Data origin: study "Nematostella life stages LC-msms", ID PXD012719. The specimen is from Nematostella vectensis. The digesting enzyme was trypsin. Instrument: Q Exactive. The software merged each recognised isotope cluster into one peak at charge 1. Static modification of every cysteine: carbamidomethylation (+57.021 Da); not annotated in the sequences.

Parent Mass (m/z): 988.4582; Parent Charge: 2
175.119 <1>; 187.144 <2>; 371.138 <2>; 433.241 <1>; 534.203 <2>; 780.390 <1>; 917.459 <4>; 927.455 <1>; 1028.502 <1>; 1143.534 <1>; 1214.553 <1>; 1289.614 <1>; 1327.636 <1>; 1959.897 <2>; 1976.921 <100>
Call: TIGGGDDAFNTFFAETGAGK
Confidence: 0.90
Modified residues: none
Intensity explained: 7%
Bonds covered: 5 of 19
Precursor neutral mass: 1974.902 Da
Order taken from the database: T1-A8, F9-N10, F13-E15, T16-K20
Explained peaks: 433.241 [y5]; 780.390 [y8]; 927.455 [y9]; 1028.502 [y10]; 1289.614 [y12]; 187.144 [a2]